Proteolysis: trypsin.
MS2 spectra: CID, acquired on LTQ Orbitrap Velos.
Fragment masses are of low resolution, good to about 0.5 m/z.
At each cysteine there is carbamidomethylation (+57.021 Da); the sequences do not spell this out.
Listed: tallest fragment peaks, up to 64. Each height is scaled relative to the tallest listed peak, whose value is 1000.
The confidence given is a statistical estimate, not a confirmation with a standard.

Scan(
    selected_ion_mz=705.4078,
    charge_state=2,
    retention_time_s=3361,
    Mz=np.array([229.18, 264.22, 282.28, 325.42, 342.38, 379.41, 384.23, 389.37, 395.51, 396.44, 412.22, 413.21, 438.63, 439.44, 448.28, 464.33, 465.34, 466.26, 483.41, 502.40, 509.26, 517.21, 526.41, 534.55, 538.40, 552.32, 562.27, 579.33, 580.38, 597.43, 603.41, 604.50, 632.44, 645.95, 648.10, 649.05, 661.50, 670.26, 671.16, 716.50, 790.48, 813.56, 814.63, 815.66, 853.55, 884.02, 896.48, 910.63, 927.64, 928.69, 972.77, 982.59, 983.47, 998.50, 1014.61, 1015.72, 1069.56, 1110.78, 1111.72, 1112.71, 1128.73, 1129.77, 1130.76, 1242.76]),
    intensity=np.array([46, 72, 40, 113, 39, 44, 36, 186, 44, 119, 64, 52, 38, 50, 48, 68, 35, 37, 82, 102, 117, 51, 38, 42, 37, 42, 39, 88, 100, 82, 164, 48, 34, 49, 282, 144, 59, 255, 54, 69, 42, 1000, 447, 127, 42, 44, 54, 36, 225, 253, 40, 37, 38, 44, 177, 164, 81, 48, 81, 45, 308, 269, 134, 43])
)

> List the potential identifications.
APINSNPITLTIR (very strong)

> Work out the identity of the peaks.
264.22 b3-H2O
282.28 b3
379.41 b4-NH3
389.37 y3
396.44 b4
464.33 y8(2+)
466.26 b5-NH3
483.41 b5
502.40 y4
579.33 b6-H2O
580.38 b6-NH3
597.43 b6
603.41 y5
604.50 y5 iso1
670.26 y12(2+)
716.50 y6
790.48 b8-NH3
813.56 y7
814.63 y7 iso1
910.63 y8-NH3
927.64 y8
1014.61 y9
1110.78 y10-H2O
1111.72 y10-NH3
1112.71 y10-NH3 iso1
1128.73 y10
1129.77 y10 iso1